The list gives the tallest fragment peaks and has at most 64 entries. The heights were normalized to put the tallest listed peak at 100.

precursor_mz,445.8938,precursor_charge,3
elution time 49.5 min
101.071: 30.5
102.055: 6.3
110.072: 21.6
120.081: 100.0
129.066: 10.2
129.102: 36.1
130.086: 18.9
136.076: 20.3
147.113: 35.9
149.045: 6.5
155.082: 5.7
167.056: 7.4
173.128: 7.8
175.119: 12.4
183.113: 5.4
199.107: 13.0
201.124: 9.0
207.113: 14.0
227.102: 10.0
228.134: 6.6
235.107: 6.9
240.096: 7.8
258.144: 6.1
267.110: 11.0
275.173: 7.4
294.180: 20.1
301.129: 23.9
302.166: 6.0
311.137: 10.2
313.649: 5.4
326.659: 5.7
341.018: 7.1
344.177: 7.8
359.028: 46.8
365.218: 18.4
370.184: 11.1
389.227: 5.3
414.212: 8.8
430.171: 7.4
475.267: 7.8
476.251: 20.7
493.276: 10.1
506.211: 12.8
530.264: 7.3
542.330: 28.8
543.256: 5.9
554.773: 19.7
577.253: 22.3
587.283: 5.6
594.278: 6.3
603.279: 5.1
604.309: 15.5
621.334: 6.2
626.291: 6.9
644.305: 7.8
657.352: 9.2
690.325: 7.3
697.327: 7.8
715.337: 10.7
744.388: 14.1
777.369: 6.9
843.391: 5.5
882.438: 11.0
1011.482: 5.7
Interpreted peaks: 101.07: imm Q; 102.06: imm E; 110.07: imm H; 120.08: imm F; 129.10: y1-H2O; 130.09: y1-NH3; 136.08: imm Y; 147.11: y1; 183.11: y3^2; 267.11: int. HE; 294.18: y2; 301.13: int. YH; 313.65: b5-H2O^2; 365.22: y3; 414.21: b3; 430.17: int. YHE; 475.27: y4-H2O; 476.25: y4-NH3; 493.28: y4; 530.26: y9^2; 543.26: b4; 603.28: y10-NH3^2; 604.31: y5-NH3; 621.33: y5; 626.29: b5-H2O; 644.31: b5; 697.33: b6-H2O; 715.34: b6; 843.39: b7
Rank 1: LYHETAQQAFK (99%)
Error: -1.7 ppm
Explained intensity: 56%
Protein: Eukaryotic translation initiation factor 3 subunit A (v1g190699, A7SK48)

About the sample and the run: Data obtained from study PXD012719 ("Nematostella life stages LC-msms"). The sample originates from Nematostella vectensis. The proteins underwent trypsin digestion. Measured on Q Exactive (HCD).